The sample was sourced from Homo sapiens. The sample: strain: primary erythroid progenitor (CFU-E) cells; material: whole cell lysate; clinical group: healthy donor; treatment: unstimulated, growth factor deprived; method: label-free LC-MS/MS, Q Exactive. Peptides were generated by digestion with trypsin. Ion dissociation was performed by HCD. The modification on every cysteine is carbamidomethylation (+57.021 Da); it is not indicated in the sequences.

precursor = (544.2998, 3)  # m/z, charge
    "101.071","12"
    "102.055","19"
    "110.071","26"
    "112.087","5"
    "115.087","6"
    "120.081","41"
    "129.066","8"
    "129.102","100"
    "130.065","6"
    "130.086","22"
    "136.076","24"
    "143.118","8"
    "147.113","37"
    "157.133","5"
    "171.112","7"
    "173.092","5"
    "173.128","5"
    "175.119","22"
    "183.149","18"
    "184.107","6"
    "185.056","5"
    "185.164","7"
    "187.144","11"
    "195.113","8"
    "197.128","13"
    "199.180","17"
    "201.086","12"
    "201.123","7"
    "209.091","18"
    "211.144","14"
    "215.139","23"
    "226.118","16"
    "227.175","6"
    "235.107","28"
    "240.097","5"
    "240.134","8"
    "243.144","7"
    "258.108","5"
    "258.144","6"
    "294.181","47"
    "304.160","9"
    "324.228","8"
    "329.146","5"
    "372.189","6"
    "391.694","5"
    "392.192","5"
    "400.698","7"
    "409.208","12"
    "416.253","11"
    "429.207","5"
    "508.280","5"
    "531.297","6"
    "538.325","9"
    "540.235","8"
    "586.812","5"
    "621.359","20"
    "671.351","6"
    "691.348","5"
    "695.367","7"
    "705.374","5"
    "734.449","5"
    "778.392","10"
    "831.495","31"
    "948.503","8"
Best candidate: NKEGNKEPILVDFK (confidence 99%)
Modifications: none
Molecular formula: C73H119N19O23
Calculated mass: 1629.8726 Da
Intensity explained: 50%
Bond coverage: 11 of 13
Species: Homo sapiens
Measured neutral mass: 1629.878 Da
Fragment ions:
y1-H2O+	129.102
y2+	294.181
imm F	120.081
y1+	147.113
y7+	831.495
y1-NH3+	130.086
y5+	621.359
imm E	102.055
b2-NH3+	226.118
y3+	409.208
y7++	416.253
int PILVD	538.325
int PIL	324.228
b2+	243.144
b7++	400.698
b3+	372.189
b6+	671.351
y6+	734.449
y4+	508.280
b7-H2O++	391.694
b4+	429.207